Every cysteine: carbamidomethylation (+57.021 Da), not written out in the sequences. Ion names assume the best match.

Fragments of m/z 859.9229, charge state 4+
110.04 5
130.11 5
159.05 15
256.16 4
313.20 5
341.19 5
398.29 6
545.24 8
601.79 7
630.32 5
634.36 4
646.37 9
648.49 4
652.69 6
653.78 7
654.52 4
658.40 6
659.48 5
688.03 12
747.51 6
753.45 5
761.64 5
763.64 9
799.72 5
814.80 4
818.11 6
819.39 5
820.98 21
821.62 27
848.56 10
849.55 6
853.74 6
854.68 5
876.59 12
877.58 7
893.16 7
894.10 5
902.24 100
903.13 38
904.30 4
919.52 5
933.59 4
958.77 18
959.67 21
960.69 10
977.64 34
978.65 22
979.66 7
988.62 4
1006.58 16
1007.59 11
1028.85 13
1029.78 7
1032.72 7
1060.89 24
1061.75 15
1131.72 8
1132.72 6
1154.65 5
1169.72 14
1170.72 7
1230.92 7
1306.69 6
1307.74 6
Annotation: {"b18 2+ or y16 2+": 902.24, "b10": 977.64, "y19 2+": 1060.89, "b10 M+1": 978.65, "b10-H2O": 959.67, "y22 3+": 820.98, "y17 2+": 958.77, "y9": 1006.58, "immonium W": 159.05, "y10": 1169.72, "b9": 876.59, "b14 2+": 688.03, "y9 M+1": 1007.59, "y7": 848.56, "b10-H2O M+1": 960.69, "y5": 646.37, "b8 or y20-H2O 3+": 763.64, "b12": 1131.72, "y10 M+1": 1170.72, "b9 M+1": 877.58, "y6": 747.51, "y11 M+1": 1307.74, "y11": 1306.69, "y7 M+1": 849.55, "b12 M+1": 1132.72, "immonium H": 110.04, "b15 2+": 761.64, "y13 2+": 753.45, "y8": 919.52, "y9-H2O": 988.62, "b3": 256.16, "b7": 648.49}
Match: GVVALAHDITPGWGM[+15.9949]LPAEAQHYSATTSQQQR [99%]
Molecular formula: C149H230N44O48S
Theoretical neutral mass: 3435.6630 Da
Error: -0.1 ppm
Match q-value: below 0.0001
Neutral mass: 3435.662 Da
Order not fixed by the main ion series: G1-V3, A4-H7, D8-I9, P11-G12, L16-E19, A20-Q21, S28-R32

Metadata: Sample species: Toxoplasma gondii. Digested with trypsin. Mass spectrometer used: Orbitrap Eclipse. MS2 resolution: low (0.5 m/z tolerance).